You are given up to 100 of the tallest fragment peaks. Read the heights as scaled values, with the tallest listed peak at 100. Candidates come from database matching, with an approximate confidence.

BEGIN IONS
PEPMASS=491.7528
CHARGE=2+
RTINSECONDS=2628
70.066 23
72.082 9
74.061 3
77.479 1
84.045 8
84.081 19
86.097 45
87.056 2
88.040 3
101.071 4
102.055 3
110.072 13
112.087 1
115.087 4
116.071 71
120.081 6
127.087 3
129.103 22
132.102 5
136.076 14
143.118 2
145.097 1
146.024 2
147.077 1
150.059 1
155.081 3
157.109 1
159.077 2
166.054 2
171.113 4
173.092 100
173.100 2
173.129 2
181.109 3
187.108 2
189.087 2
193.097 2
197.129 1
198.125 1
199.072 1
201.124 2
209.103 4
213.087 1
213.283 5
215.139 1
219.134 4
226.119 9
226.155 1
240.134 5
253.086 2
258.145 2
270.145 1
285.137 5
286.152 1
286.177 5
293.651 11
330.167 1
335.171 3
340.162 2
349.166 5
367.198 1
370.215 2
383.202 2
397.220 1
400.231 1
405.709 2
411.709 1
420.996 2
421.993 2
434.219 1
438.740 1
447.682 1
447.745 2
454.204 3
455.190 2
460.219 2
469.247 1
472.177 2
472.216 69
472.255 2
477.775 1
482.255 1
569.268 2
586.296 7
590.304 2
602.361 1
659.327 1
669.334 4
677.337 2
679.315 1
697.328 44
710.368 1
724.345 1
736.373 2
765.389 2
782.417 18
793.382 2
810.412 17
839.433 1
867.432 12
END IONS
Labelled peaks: y(1) +P = 116.07, y(2) +G = 173.09, y(3) +L = 286.18, b(2) +RE = 286.15, b(4) +AD = 472.22, b(5) +P = 569.27, b(5)++ = 285.14, b(6) +Q = 697.33, b(6)++ = 349.17, b(7) +L = 810.41, b(7)++ = 405.71, b(8) +G = 867.43, b(8)++ = 434.22, y(2)-H2O = 155.08, b(3)-NH3 = 340.16, b(4)-H2O = 454.20, b(4)-NH3 = 455.19, b(6)-H2O = 679.32, b(7)-NH3 = 793.38, a(6) = 669.33, a(7) = 782.42, a(8) = 839.43, int LG-CO = 143.12, int LG = 171.11, int PQ-CO = 198.13, int DP = 213.09, int PQ = 226.12, imm P = 70.07, imm E-H2O = 84.05, imm L/I = 86.10, imm D = 88.04, imm Q = 101.07, imm E = 102.06, imm R-NH3 = 112.09
Sequence: READPQLGP [very high]
Precursor mass error: +3.1 ppm
Species: Homo sapiens
Measured neutral mass: 981.491 Da
Order not shown by the fragments: R1-E2, A3-D4

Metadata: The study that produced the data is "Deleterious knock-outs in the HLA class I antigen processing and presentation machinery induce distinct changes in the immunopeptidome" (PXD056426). Sample source (organism): Homo sapiens. Measurement was carried out with no protease digestion. Precursors were fragmented using HCD; instrument: Q Exactive HF.